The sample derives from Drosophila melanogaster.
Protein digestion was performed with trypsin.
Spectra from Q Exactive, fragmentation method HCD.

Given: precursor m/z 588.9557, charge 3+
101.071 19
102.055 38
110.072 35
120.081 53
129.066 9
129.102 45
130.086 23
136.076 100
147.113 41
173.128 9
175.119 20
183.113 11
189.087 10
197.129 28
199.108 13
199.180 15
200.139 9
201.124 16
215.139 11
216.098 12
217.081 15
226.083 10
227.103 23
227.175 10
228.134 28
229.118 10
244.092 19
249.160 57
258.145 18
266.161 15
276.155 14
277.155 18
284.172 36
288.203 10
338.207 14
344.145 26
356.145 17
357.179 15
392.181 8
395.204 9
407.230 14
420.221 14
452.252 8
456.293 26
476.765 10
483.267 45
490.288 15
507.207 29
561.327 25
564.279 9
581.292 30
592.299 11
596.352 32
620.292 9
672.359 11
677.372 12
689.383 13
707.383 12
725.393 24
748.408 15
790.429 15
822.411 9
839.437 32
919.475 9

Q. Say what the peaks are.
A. 147.113 y(1) | 276.155 y(2) | 490.288 y(4) | 561.327 y(5) | 689.383 y(6) | 790.429 y(7) | 919.475 y(8) | 277.155 b(2) | 392.181 b(3) | 507.207 b(4) | 620.292 b(5) | 129.102 y(1)-H2O | 130.086 y(1)-NH3 | 258.145 y(2)-H2O | 672.359 y(6)-NH3 | 564.279 y(10)-H2O++ | 249.160 a(2) | 592.299 a(5) | 344.145 internal IDD | 356.145 internal PEE | 101.071 Imm-Q | 102.055 Imm-E | 136.076 Imm-Y

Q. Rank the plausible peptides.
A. YIDDLPEETQATIEK, probability 0.99

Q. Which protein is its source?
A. Nuclear migration protein nudC (Dmel\CG31251, Q8IN95), residues 239 to 253.